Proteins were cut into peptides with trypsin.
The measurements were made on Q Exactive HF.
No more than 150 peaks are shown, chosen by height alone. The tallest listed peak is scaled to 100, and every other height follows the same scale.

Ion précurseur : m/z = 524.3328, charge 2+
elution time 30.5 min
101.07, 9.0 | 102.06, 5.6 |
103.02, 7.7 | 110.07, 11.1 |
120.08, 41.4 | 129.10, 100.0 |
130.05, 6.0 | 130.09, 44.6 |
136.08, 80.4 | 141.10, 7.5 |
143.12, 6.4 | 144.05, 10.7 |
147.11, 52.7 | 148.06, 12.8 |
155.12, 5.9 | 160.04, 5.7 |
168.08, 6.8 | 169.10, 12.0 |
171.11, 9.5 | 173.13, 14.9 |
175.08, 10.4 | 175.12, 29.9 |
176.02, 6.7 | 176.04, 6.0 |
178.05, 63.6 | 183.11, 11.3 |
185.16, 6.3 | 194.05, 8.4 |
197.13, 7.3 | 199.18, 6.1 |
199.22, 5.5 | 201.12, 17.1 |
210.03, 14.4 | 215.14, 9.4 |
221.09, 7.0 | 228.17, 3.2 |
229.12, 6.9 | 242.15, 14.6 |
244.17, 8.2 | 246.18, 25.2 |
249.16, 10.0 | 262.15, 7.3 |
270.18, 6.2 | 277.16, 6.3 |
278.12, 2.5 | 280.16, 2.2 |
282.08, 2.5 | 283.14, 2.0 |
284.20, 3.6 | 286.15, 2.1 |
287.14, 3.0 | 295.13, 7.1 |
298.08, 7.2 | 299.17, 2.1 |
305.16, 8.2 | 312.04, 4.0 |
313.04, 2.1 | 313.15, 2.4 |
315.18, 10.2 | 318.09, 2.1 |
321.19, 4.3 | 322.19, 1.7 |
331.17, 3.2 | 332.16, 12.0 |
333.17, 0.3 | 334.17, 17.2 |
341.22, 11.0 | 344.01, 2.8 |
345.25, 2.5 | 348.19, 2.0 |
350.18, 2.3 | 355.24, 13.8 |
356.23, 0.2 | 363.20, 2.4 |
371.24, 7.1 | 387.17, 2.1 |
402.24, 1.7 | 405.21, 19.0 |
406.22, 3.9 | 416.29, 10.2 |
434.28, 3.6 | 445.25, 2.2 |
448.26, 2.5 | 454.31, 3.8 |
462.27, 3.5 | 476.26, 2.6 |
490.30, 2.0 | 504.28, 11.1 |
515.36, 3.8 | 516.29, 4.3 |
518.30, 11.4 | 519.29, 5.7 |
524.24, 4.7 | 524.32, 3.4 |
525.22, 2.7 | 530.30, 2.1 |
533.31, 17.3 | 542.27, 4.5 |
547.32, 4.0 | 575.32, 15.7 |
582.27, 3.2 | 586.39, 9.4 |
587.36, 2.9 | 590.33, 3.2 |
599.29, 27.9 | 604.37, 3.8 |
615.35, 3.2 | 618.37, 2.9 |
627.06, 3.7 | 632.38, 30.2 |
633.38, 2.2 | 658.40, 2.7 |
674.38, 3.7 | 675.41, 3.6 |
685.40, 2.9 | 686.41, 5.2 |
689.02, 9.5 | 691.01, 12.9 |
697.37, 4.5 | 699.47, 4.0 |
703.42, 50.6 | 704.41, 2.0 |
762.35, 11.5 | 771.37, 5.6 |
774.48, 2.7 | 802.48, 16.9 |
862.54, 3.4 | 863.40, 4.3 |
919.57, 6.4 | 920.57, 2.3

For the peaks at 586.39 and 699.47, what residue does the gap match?
The gap equals 113.08 and corresponds to leucine or isoleucine (L/I), which has a residue mass of 113.08.

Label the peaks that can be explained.
129.10 → y1-H2O
130.09 → y1-NH3
136.08 → Y immonium
147.11 → y1
169.10 → b2-NH3
228.17 → y2-H2O
242.15 → internal-AVA
246.18 → y2
270.18 → internal-VAV
284.20 → internal-LAV
321.19 → a3
331.17 → b3-H2O
332.16 → b3-NH3
334.17 → internal-GYL
341.22 → internal-AVAV
345.25 → y3
348.19 → internal-YLA
355.24 → internal-LAVA
405.21 → internal-GYLA
406.22 → internal-GYLA M+1
416.29 → y4
434.28 → a4
445.25 → b4-NH3
462.27 → b4
515.36 → y5
516.29 → b5-NH3
533.31 → b5
586.39 → y6
615.35 → b6-NH3
632.38 → b6
633.38 → b6 M+1
685.40 → b7-H2O
699.47 → y7
703.42 → b7
704.41 → b7 M+1
774.48 → a8
802.48 → b8
862.54 → y8
919.57 → y9
920.57 → y9 M+1

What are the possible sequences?
KGYLAVAVVK
Confidence: very high, 99%

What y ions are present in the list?
y1, y2, y3, y4, y5, y6, y7, y8 and y9.

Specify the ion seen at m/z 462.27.
m/z 462.27 is identified as b4, representing the first 4 residues (KGYL), charge 1+.